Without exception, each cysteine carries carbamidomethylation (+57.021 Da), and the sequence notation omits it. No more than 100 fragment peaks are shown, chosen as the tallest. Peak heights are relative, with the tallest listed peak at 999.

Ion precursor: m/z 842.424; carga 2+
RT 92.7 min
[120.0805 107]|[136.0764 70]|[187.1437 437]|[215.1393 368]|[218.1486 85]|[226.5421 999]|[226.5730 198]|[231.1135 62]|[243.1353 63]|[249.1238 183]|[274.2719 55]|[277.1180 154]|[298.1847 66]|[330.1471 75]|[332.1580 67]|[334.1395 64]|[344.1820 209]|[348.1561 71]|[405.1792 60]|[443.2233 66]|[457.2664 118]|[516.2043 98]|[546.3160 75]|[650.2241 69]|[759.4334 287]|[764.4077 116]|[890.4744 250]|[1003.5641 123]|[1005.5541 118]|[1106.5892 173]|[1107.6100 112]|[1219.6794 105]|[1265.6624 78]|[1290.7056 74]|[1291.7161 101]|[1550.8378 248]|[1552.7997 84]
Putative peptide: EFAADFLMGGVSAAVAK (firm)
Mods: none
Molecular formula: C76H118N18O23S
Share of listed intensity explained: 30%
Bond coverage: 8 of 16
Measured neutral mass: 1682.833 Da
Order taken from the database: E1-F2, D5-F6, G9-V11, S12-V15, A16-K17
Fragment assignments: imm F 120.0805; y2 218.1486; a2 249.1238; b2 277.1180; b3-H2O 330.1471; int(ADF) 334.1395; b3 348.1561; int(FAAD) 405.1792; b5-H2O 516.2043; y6 546.3160; y9 759.4334; y10 890.4744; y11 1003.5641; y13 1265.6624
Probable second peptide in the scan: TLELIDTTSPYALTGAIFAQDRK, charge 3, m/z 842.11; its peaks: b2 215.1393; b3 344.1820; b4 457.2664; y6 764.4077; y10 1106.5892; y11 1219.6794; y14 1550.8378

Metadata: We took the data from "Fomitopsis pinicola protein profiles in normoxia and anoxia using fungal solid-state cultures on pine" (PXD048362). Organism: Fomitopsis pinicola. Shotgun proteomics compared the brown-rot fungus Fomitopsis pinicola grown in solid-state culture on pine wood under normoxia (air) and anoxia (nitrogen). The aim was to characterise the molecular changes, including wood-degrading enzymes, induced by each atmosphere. The digestion used trypsin. Spectra were acquired on Orbitrap Exploris 480.